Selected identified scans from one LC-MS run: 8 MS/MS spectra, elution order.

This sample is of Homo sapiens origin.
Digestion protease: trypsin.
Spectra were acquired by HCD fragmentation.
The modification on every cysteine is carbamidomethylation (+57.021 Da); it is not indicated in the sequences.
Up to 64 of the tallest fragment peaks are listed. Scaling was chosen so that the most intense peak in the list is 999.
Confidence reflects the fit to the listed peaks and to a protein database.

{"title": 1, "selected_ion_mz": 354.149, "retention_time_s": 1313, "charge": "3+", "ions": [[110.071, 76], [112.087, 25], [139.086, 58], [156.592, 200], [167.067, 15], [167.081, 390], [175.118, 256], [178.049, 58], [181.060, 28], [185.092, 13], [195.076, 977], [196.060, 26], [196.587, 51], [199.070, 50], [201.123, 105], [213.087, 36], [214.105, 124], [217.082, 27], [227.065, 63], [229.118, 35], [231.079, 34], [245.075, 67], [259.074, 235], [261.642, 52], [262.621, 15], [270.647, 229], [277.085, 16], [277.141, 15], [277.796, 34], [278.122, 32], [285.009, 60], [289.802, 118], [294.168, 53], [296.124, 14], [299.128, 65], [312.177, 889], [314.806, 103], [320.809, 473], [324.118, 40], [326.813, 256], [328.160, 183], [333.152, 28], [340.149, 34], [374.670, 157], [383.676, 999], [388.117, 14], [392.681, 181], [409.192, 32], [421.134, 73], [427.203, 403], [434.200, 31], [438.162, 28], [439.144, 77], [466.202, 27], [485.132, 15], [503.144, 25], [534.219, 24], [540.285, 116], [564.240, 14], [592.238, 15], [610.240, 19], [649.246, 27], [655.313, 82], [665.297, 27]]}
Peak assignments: y1 +R = 175.12, y2 +H = 312.18, y2^2+ = 156.59, y3 +D = 427.20, y3^2+ = 214.11, y4 +I = 540.29, y4^2+ = 270.65, y5 +D = 655.31, y5^2+ = 328.16, y6^2+ +E = 392.68, y7^2+ +M(+15.99) = 466.20, b2 +EM(+15.99) = 277.09, y2-H2O = 294.17, y3-H2O = 409.19, y4-H2O^2+ = 261.64, y6-H2O^2+ = 383.68, y7-CH4SO^2+ = 434.20, b2-CH4SO = 213.09, b2-H2O = 259.07, b3-H2O = 388.12, b4-H2O = 503.14, internal DI-CO = 201.12, internal ED-CO = 217.08, internal ED-H2O = 227.07, internal DI = 229.12, internal ED = 245.08, immonium H = 110.07, immonium R-NH3 = 112.09
Suggested sequence: EM(+15.99)EDIDHR
How sure: 0.99
Also possible: none in contention
Modified residues: oxidation on M2 | Share of listed intensity explained: 57%

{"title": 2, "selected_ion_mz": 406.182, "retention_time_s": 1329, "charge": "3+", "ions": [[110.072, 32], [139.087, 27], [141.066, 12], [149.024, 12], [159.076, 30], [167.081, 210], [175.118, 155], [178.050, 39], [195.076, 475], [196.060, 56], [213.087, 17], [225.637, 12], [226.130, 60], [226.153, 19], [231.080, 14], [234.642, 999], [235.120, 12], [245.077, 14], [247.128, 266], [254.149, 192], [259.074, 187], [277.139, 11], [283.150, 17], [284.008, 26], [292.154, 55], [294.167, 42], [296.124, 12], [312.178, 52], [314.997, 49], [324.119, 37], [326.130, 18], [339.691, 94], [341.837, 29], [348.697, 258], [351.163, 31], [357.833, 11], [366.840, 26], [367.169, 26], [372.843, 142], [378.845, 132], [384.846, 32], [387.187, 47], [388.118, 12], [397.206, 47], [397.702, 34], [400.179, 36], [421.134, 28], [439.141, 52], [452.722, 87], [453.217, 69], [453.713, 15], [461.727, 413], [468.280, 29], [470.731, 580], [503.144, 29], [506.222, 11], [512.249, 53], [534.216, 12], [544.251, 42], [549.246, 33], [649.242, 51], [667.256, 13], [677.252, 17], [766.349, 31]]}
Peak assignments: y1 +R = 175.12, y3 +HR = 468.28, y3^2+ = 234.64, y4^2+ +D = 292.15, y5^2+ +I = 348.70, y7^2+ +ED = 470.73, y8^2+ +M(+15.99) = 544.25, y3-NH3^2+ = 226.13, y4-H2O^2+ = 283.15, y5-H2O^2+ = 339.69, y6-H2O^2+ = 397.21, y7-H2O^2+ = 461.73, y8-CH4SO^2+ = 512.25, b2-CH4SO = 213.09, b2-H2O = 259.07, b3-H2O = 388.12, b4-H2O = 503.14, p-CH4SO^3+ = 384.85, p-H2O^3+ = 400.18, internal ED = 245.08, internal HR = 294.17, immonium H = 110.07
Suggested sequence: EM(+15.99)EDIDHRR
How sure: 0.99
Also possible: none in contention
Modified residues: oxidation on M2 | Share of listed intensity explained: 56%

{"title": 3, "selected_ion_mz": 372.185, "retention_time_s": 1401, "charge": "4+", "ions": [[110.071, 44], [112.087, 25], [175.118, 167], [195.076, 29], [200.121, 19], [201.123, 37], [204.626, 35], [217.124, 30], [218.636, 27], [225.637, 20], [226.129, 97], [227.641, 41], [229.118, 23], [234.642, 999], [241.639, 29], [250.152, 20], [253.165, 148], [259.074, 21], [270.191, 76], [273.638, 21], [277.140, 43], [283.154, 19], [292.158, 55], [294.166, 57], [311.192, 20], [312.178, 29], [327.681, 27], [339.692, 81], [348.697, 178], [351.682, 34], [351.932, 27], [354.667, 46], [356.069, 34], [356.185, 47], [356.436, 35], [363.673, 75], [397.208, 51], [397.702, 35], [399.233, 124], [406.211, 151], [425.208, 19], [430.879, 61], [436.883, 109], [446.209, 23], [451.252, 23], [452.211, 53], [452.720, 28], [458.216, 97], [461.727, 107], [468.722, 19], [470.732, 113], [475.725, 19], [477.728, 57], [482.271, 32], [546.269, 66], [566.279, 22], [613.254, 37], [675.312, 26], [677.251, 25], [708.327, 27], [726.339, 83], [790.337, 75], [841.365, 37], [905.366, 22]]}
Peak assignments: y1 +R = 175.12, y3^2+ +HR = 234.64, y4^2+ +D = 292.16, y5^2+ +I = 348.70, y6^2+ +D = 406.21, y7^2+ +E = 470.73, y10^3+ +REM(+15.99) = 458.22, b2 +LR = 270.19, b3 +E = 399.23, b3^2+ = 200.12, b4 +M(+15.99) = 546.27, b4^2+ = 273.64, b5 +E = 675.31, b6 +D = 790.34, b7^2+ +I = 452.21, y3-NH3 = 451.25, y3-NH3^2+ = 226.13, y4-NH3 = 566.28, y5-H2O^2+ = 339.69, y6-H2O^2+ = 397.21, y6-NH3^2+ = 397.70, y7-H2O^2+ = 461.73, b2-NH3 = 253.17, b4-CH4SO = 482.27, b6-CH4SO = 726.34, p-CH4SO^4+ = 356.19, internal DI-CO = 201.12, internal DI = 229.12, internal HR = 294.17, immonium H = 110.07, immonium R-NH3 = 112.09, p-CH4SO^4+ M+1 = 356.44
Suggested sequence: LREM(+15.99)EDIDHRR
How sure: 0.99
Also possible: none in contention
Modified residues: oxidation on M4 | Share of listed intensity explained: 74%

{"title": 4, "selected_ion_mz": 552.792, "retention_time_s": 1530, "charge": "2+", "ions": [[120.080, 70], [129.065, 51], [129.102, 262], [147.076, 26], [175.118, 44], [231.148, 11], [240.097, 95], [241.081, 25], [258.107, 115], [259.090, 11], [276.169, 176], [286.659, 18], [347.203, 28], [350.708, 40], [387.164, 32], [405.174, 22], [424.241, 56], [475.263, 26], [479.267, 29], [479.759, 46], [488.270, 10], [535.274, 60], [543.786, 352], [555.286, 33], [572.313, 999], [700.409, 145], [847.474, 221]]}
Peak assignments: y1 +R = 175.12, y2 +T = 276.17, y3 +A = 347.20, y4 +Q = 475.26, y5 +P = 572.31, y5^2+ = 286.66, y6 +K = 700.41, y6^2+ = 350.71, y7 +F = 847.47, y7^2+ = 424.24, y8^2+ +Q = 488.27, b2 +EQ = 258.11, b3 +F = 405.17, y5-NH3 = 555.29, y8-H2O^2+ = 479.27, y8-NH3^2+ = 479.76, b2-H2O = 240.10, b2-NH3 = 241.08, b3-H2O = 387.16, p-H2O^2+ = 543.79, immonium F = 120.08
Suggested sequence: EQFKPQATR
How sure: 0.99
Also possible: none in contention
Modified residues: none | Share of listed intensity explained: 86%

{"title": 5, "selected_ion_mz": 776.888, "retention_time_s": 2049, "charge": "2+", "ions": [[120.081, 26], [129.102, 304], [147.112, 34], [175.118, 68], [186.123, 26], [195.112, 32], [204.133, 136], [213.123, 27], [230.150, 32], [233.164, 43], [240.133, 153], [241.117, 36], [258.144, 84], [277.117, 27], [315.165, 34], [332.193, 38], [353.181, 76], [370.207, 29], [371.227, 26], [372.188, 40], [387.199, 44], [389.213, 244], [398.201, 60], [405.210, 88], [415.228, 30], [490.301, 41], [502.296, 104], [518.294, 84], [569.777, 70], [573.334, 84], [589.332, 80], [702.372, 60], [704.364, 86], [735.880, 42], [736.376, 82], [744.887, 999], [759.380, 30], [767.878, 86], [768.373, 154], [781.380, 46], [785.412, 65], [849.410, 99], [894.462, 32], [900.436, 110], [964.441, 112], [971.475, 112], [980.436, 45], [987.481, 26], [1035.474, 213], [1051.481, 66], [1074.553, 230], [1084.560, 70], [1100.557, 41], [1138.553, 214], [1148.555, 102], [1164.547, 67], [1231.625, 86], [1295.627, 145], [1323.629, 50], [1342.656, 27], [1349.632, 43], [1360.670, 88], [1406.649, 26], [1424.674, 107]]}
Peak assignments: y1 +K = 147.11, y2 +G = 204.13, y3 +Q = 332.19, y4 +G = 389.21, y5 +L = 502.30, y6 +A = 573.33, y7 +E = 702.37, y8 +M(+15.99) = 849.41, y9 +D = 964.44, y10 +A = 1035.47, y11 +L = 1148.56, y12 +F = 1295.63, y13 +E = 1424.67, b2 +KE = 258.14, b3 +F = 405.21, b4 +L = 518.29, b5 +A = 589.33, b6 +D = 704.36, b8 +M(+15.99)E = 980.44, b9 +A = 1051.48, b10 +L = 1164.55, b12 +GQ = 1349.63, b13 +G = 1406.65, y1-H2O = 129.10, y2-H2O = 186.12, y3-NH3 = 315.17, y4-NH3 = 372.19, y8-CH4SO = 785.41, y9-CH4SO = 900.44, y10-CH4SO = 971.48, y11-CH4SO = 1084.56, y12-CH4SO = 1231.63, y13-CH4SO = 1360.67, b2-H2O = 240.13, b2-NH3 = 241.12, b3-H2O = 387.20, b10-CH4SO = 1100.56, b13-CH4SO = 1342.66, a2 = 230.15, a4 = 490.30, p-CH4SO^2+ = 744.89, p-H2O^2+ = 767.88, p-NH3^2+ = 768.37, internal EF = 277.12, internal ALGQ = 370.21, immonium F = 120.08
Suggested sequence: KEFLADM(+15.99)EALGQGK
How sure: 0.99
Also possible: none in contention
Modified residues: oxidation on M7 | Share of listed intensity explained: 80%

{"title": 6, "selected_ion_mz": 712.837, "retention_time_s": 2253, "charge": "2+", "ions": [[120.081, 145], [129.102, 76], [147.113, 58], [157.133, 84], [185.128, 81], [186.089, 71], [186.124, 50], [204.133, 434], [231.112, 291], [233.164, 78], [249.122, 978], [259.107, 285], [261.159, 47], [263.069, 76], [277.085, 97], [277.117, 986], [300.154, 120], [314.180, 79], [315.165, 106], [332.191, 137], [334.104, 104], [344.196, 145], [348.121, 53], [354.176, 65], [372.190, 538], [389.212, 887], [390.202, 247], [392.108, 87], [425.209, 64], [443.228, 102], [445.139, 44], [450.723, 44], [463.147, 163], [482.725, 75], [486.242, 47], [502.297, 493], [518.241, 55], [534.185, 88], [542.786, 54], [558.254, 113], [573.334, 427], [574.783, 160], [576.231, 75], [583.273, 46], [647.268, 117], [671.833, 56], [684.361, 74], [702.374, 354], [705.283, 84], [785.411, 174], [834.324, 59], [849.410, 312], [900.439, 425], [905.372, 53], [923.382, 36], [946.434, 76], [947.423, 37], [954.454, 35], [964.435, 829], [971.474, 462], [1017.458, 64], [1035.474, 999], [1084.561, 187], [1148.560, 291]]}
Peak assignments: y1 +K = 147.11, y2 +G = 204.13, y3 +Q = 332.19, y4 +G = 389.21, y5 +L = 502.30, y6 +A = 573.33, y7 +E = 702.37, y8 +M(+15.99) = 849.41, y8^2+ = 425.21, y9 +D = 964.44, y9^2+ = 482.73, y10 +A = 1035.47, y10^2+ = 518.24, y11 +L = 1148.56, y11^2+ = 574.78, b2 +EF = 277.12, b3 +L = 390.20, b8 = 923.38, y1-H2O = 129.10, y2-H2O = 186.12, y3-H2O = 314.18, y3-NH3 = 315.17, y7-H2O = 684.36, y8-CH4SO = 785.41, y9-CH4SO = 900.44, y9-H2O = 946.43, y9-CH4SO^2+ = 450.72, y10-CH4SO = 971.47, y10-H2O = 1017.46, y10-CH4SO^2+ = 486.24, y11-CH4SO = 1084.56, y11-CH4SO^2+ = 542.79, b2-H2O = 259.11, b3-H2O = 372.19, b4-H2O = 443.23, b5-H2O = 558.25, b6-H2O = 705.28, b7-H2O = 834.32, b8-H2O = 905.37, a2 = 249.12, internal LA-CO = 157.13, internal LA = 185.13, internal FL-CO = 233.16, internal FL = 261.16, internal DM(+15.99) = 263.07, internal M(+15.99)E = 277.09, internal LAD = 300.15, internal ADM(+15.99) = 334.10, internal M(+15.99)EA = 348.12, internal DM(+15.99)E = 392.11, internal ADM(+15.99)E = 463.15, immonium F = 120.08
Suggested sequence: EFLADM(+15.99)EALGQGK
How sure: 0.99
Also possible: none in contention
Modified residues: oxidation on M6 | Share of listed intensity explained: 92%

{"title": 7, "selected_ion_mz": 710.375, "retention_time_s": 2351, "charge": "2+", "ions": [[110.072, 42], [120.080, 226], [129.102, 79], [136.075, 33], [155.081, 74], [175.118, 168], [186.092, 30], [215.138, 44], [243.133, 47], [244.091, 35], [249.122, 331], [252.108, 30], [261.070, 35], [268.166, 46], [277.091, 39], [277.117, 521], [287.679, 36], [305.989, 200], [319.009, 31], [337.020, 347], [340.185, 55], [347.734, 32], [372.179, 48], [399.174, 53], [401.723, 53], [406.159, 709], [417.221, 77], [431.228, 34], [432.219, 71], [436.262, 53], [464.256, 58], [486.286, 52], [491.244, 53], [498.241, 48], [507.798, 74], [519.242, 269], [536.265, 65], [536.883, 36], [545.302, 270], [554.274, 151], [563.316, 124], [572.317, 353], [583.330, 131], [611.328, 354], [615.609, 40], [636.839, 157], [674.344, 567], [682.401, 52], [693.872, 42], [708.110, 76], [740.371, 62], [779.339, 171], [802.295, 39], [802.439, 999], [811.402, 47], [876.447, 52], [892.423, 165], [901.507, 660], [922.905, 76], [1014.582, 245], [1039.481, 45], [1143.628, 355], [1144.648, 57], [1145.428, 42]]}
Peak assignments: y1 +R = 175.12, y3 +QE = 432.22, y4 +I = 545.30, y5 +E = 674.34, y6 +K = 802.44, y6^2+ = 401.72, y7 +V = 901.51, y8 +L = 1014.58, y8^2+ = 507.80, y9 +E = 1143.63, y9^2+ = 572.32, y10^2+ +E = 636.84, b2 +FE = 277.12, b3 +E = 406.16, b4 +L = 519.24, y9-H2O^2+ = 563.32, a2 = 249.12, a4 = 491.24, internal EL-CO = 215.14, internal EL = 243.13, immonium F = 120.08
Suggested sequence: FEELVKEIQER
How sure: 0.99
Also possible: none in contention
Modified residues: none | Share of listed intensity explained: 66%

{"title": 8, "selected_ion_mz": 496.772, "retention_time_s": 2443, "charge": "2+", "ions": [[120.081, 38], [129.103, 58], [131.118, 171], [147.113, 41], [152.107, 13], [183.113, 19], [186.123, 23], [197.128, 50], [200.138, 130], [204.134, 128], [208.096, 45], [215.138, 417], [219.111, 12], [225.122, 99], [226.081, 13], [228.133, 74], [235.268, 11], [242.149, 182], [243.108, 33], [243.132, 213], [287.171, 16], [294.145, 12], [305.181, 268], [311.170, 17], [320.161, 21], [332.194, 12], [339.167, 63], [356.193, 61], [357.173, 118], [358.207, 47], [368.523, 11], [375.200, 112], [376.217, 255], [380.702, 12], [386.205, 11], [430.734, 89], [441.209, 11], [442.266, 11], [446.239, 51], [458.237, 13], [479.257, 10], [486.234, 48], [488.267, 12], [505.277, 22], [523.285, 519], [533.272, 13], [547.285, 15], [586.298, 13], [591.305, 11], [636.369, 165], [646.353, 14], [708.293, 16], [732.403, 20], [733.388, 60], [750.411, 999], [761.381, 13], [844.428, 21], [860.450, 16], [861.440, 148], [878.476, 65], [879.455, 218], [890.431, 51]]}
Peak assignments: y1 +K = 147.11, y2 +G = 204.13, y3 +T = 305.18, y4 +A = 376.22, y5 +F = 523.29, y6 +I = 636.37, y7 +N = 750.41, y8 +Q(+0.98) = 879.46, b2 +LQ(+0.98) = 243.13, b3 +N = 357.17, y1-H2O = 129.10, y2-H2O = 186.12, y3-H2O = 287.17, y4-H2O = 358.21, y5-H2O = 505.28, y7-H2O = 732.40, y7-NH3 = 733.39, y8-H2O = 861.44, b2-H2O = 225.12, b3-H2O = 339.17, a2 = 215.14, internal NI-CO = 200.14, internal FA = 219.11, internal NI = 228.13, internal FAT = 320.16, internal IFA = 332.19, internal NIF = 375.20, internal NIFA = 446.24, immonium F = 120.08
Suggested sequence: LQ(+0.98)NIFATGK
How sure: 0.90
Also possible: LQNIFATGK selected as M+1 (prob. 0.10)
Modified residues: deamidation on Q2 | Share of listed intensity explained: 80%